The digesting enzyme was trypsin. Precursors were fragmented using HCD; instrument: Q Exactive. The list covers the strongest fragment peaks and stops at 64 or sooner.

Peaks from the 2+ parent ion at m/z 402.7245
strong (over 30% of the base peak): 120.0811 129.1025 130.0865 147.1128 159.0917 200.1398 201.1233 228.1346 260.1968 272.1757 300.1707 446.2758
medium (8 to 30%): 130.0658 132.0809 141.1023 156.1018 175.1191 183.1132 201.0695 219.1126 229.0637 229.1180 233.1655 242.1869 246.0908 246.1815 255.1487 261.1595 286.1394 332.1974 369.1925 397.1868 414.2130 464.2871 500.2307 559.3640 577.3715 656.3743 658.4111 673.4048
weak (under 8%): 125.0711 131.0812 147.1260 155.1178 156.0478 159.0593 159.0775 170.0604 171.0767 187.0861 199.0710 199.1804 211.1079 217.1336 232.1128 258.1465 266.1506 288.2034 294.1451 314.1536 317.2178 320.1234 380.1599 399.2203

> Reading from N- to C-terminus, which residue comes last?
Lysine, written K.

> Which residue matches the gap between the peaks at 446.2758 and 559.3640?
The spacing comes out at 113.0882. That corresponds to leucine or isoleucine (L/I), residue mass 113.0841.

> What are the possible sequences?
MNIKNGK, probability 95%

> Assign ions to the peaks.
129.1025 is y(1)-H2O; 130.0865 is y(1)-NH3; 147.1128 is y(1); 229.0637 is b(2)-NH3; 246.0908 is b(2); 300.1707 is y(3)-H2O; 446.2758 is y(4); 559.3640 is y(5); 656.3743 is y(6)-NH3; 673.4048 is y(6)

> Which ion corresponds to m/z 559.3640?
The m/z 559.3640 peak is y(5), meaning the last 5 residues (IKNGK), charge 1+.